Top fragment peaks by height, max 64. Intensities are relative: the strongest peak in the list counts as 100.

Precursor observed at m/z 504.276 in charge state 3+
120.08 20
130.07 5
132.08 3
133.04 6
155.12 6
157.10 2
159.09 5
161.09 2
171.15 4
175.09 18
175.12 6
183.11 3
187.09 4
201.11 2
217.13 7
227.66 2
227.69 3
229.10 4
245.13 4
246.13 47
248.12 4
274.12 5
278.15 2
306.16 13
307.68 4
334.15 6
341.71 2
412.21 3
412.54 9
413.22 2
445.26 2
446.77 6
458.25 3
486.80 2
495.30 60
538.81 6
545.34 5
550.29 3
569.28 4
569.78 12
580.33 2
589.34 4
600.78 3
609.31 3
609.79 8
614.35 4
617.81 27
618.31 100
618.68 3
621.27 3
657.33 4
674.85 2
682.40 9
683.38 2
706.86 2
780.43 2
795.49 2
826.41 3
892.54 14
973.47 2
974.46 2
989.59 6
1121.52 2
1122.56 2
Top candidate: FWTSPPLHSLGLR (prob. 99%)
Theoretical neutral mass: 1509.8092 Da
Matched intensity: 32%
Bond coverage: 7 of 12
Taxon: Homo sapiens
Order not fixed by the main ion series: F1-W2, P6-L7, S9-L12
Peak assignments: y1 175.12 | y5 545.34 | y6 682.40 | y6++ 341.71 | y8 892.54 | y8++ 446.77 | y9 989.59 | y9++ 495.30 | y10++ 538.81 | y11++ 589.34 | b2 334.15 | y11-H2O++ 580.33 | a2 306.16 | PPLH internal 445.26 | imm(F) 120.08 | imm(W) 159.09

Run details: The sample was taken from Homo sapiens. The sample: material: colon biopsy tissue; clinical group: severe ulcerative colitis; treatment: none (no infliximab history). The digest was prepared with trypsin. The mass spectrometer used was Orbitrap Exploris 480, with HCD as the fragmentation method.